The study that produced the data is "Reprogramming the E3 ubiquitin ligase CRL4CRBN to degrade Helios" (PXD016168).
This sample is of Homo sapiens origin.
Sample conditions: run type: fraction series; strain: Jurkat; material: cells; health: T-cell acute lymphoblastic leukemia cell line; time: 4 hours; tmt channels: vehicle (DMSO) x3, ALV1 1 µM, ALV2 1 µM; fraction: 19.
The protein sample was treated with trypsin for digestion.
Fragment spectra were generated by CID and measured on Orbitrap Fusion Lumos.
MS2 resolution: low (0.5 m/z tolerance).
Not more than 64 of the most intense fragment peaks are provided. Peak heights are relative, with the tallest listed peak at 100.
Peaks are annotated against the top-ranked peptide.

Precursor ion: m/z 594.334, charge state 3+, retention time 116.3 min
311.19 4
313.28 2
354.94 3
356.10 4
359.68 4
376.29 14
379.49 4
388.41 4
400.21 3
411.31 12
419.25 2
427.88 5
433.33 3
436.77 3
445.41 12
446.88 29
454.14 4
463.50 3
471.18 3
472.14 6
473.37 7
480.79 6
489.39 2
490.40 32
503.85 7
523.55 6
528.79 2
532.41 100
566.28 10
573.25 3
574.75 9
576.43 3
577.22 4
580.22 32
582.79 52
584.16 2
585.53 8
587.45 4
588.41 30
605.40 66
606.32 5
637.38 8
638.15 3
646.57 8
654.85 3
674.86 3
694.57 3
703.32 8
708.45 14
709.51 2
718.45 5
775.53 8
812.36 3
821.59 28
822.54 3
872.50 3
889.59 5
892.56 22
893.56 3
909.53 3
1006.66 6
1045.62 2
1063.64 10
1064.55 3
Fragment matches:
376.29	y1 +K[TMT6plex]
490.40	y2 +N
605.40	y3 +D
718.45	y4 +L
775.53	y5 +G
889.59	y6 +N
445.41	y6^2+
480.79	y7^2+ +A
708.45	b4
821.59	b5 +L
411.31	b5^2+
892.56	b6 +A
446.88	b6^2+
1006.66	b7 +N
503.85	b7^2+
1063.64	b8 +G
532.41	b8^2+
646.57	b10^2+ +LD
703.32	b11^2+ +N
473.37	y2-NH3
1045.62	b8-H2O
580.22	b9-H2O^2+
637.38	b10-H2O^2+
606.32	y3 M+1
709.51	b4 M+1
822.54	b5 M+1
893.56	b6 M+1
1064.55	b8 M+1
Likeliest peptide: [TMT6plex]-YSQ[Deamidated]VLANGLDNK[TMT6plex]
Match confidence: probable, 95%
Runners-up: none in contention
Chemical formula: C73[13C]8H131N17[15N]2O25
Calculated mass: 1779.9773 Da
Explained intensity: 68%
Protein's organism: Homo sapiens
Measured neutral mass: 1779.980 Da
Residues the ladder does not order: Y1-V4